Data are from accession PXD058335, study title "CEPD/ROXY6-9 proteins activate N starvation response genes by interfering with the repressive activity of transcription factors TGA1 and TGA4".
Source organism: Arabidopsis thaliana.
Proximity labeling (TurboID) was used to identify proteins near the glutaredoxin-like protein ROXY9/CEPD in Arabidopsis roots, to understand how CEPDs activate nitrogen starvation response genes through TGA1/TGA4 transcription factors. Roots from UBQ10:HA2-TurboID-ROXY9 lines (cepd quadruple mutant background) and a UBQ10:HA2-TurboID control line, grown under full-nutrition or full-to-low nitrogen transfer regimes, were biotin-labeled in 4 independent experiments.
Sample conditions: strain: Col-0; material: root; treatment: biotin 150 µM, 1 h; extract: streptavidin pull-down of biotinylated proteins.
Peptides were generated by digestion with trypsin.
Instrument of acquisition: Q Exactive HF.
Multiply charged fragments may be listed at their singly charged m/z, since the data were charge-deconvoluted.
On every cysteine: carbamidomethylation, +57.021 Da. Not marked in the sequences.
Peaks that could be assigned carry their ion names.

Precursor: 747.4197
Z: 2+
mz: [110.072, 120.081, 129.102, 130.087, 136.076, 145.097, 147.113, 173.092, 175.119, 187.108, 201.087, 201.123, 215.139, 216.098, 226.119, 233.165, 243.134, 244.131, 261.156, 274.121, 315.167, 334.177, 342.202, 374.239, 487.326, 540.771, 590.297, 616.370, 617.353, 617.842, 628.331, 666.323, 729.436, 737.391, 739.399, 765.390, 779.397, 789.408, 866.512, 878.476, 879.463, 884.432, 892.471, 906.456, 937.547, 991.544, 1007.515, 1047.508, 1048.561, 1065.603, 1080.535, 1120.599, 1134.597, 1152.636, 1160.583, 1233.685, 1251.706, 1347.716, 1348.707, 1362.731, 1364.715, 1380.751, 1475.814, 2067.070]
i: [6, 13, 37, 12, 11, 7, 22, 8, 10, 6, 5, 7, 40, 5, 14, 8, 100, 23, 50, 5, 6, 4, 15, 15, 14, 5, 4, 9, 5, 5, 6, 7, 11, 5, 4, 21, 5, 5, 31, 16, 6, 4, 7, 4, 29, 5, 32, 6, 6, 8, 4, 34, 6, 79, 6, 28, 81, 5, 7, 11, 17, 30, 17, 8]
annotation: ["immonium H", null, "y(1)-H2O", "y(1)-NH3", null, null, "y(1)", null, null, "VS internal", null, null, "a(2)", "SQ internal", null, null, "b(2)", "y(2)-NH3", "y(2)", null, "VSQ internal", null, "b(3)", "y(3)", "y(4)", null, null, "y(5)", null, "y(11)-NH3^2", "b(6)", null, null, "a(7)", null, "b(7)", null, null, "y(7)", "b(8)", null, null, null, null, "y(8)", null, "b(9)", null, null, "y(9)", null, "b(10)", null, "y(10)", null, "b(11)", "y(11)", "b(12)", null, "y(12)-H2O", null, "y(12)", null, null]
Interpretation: IEVSQAHLELLNK
Match probability: 99%
Mods: none
Formula: C66H112N18O21
Precursor mass error: -0.1 ppm
Share of listed intensity explained: 76%
Protein's organism: Arabidopsis thaliana
Neutral mass: 1492.825 Da
Order not fixed by the main ion series: none